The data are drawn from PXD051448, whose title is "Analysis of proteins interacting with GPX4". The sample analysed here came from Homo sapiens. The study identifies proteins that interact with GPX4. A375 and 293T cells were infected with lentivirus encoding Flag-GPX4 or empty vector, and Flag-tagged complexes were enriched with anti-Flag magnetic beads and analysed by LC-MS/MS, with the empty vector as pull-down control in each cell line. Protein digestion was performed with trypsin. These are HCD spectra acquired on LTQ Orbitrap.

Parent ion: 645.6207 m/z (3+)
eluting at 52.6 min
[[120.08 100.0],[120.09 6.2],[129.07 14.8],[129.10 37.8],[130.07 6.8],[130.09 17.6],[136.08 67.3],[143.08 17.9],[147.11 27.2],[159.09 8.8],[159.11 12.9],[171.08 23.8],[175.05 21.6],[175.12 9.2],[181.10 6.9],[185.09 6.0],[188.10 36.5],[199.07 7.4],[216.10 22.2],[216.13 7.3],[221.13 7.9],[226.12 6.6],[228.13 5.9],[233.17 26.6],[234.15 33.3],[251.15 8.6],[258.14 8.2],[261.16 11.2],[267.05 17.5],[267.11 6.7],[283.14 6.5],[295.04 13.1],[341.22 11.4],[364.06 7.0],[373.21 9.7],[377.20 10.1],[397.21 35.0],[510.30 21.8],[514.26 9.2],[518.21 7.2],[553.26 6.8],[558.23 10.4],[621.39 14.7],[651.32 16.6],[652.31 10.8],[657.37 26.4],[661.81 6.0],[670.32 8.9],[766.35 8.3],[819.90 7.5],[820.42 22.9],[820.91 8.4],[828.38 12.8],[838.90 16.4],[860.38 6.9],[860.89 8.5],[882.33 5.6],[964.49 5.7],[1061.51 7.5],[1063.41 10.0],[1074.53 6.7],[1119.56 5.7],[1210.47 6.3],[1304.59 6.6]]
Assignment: NTPPTM(ox)DTD(-h2o)GSYFLYSK
Est. probability: 45%
Runners-up: NTPPTM(ox)D(-h2o)TDGSYFLYSK (confidence 10%); NTPPTM(ox)DT(-h2o)DGSYFLYSK (confidence 10%); NTPPT(-h2o)M(ox)DTDGSYFLYSK (confidence 10%); something else (confidence 25%)
Precursor neutral mass: 1933.840 Da
Peaks accounted for, assuming the first: 120.08 -> imm. F, 129.10 -> y1-H2O, 130.09 -> y1-NH3, 136.08 -> imm. Y, 147.11 -> y1, 188.10 -> a2, 199.07 -> b2-NH3, 216.10 -> b2, 216.13 -> y2-H2O, 233.17 -> int. FL-CO, 234.15 -> y2, 261.16 -> int. FL, 397.21 -> y3, 510.30 -> y4, 558.23 -> int. PPTM(ox)D, 657.37 -> y5, 820.42 -> y6, 828.38 -> y15-CH4SO(2+), 860.38 -> y15(2+), 964.49 -> y8, 1061.51 -> y9